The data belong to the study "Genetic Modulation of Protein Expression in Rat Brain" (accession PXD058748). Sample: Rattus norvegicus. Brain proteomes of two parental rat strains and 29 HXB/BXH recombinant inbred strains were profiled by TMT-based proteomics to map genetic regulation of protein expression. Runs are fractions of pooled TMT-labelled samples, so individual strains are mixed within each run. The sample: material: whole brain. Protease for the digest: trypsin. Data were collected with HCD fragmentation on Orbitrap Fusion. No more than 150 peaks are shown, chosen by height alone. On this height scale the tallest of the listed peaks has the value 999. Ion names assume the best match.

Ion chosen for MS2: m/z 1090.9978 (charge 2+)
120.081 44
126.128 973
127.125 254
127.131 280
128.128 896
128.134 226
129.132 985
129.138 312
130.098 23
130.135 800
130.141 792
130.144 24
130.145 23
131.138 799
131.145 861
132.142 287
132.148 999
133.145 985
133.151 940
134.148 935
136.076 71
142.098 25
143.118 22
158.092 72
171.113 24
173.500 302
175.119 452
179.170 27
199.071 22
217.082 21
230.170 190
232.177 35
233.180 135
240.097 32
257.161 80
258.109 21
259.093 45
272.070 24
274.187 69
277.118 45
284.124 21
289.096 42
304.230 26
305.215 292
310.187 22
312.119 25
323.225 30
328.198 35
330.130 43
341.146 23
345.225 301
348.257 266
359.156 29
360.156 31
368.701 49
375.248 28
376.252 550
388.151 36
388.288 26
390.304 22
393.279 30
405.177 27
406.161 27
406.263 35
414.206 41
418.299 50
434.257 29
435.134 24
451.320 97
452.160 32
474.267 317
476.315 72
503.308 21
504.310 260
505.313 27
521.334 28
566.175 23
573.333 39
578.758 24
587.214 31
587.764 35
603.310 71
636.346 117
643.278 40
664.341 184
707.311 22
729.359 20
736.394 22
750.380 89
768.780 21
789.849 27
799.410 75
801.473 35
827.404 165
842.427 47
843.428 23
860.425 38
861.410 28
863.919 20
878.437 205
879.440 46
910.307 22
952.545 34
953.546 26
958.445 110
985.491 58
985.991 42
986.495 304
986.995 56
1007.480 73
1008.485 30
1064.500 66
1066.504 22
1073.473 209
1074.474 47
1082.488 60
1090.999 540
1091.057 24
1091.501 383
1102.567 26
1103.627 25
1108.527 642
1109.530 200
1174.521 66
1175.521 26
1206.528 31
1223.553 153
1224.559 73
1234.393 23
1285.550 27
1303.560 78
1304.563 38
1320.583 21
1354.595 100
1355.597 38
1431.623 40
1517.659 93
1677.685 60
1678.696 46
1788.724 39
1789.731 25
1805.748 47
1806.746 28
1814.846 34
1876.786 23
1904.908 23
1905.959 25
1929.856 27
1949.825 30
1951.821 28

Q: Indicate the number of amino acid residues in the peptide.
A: It contains 15 residues.

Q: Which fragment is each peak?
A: 175.119 y1, 274.187 y2, 345.225 y3, 474.267 y4, 603.310 y5, 750.380 y6, 878.437 y7, 1007.480 y8, 1108.527 y9, 1223.553 y10, 1354.595 y11, 1517.659 y12, 1677.685 y13, 1805.748 y14, 376.252 b1, 504.310 b2, 664.341 b3, 827.404 b4, 958.445 b5, 1073.473 b6, 1174.521 b7, 1303.560 b8, 1431.623 b9, 158.092 y1-NH3, 257.161 y2-NH3, 328.198 y3-NH3, 860.425 y7-H2O, 861.410 y7-NH3, 1206.528 y10-NH3, 1788.724 y14-NH3, 1285.550 b8-H2O, 348.257 a1, 476.315 a2, 636.346 a3, 799.410 a4, 1082.488 precursor-NH3++, 1090.999 precursor++, 143.118 int(AV-CO), 171.113 int(AV), 199.071 int(DT-H2O), 217.082 int(DT), 240.097 int(EQ-H2O), 258.109 int(EQ), 259.093 int(EE), 277.118 int(FE), 289.096 int(QC[+57.0215]), 312.119 int(EEA-H2O), 330.130 int(EEA), 341.146 int(TEQ-H2O), 359.156 int(TEQ), 388.151 int(FEE-H2O), 405.177 int(EQF), 406.161 int(FEE), 452.160 int(QC[+57.0215]Y), 120.081 Imm-F, 136.076 Imm-Y, 305.215 tag ion, 126.128 tag reporter, 127.125 tag reporter, 127.131 tag reporter, 128.128 tag reporter, 128.134 tag reporter, 129.132 tag reporter, 129.138 tag reporter, 130.135 tag reporter, 130.141 tag reporter, 130.144 tag reporter, 130.145 tag reporter, 131.138 tag reporter, 131.145 tag reporter, 132.142 tag reporter, 132.148 tag reporter, 133.145 tag reporter, 133.151 tag reporter, 134.148 tag reporter, 505.313 b2 isotope, 879.440 y7 isotope, 1008.485 y8 isotope, 1074.474 b6 isotope, 1091.501 precursor++ isotope, 1109.530 y9 isotope, 1175.521 b7 isotope, 1224.559 y10 isotope, 1304.563 b8 isotope, 1355.597 y11 isotope, 1678.696 y13 isotope, 1789.731 y14-NH3 isotope, 1806.746 y14 isotope

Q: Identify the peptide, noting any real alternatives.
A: [+304.2071]-AQC[+57.0215]YMDTEQFEEAVR
Match confidence: high, 99%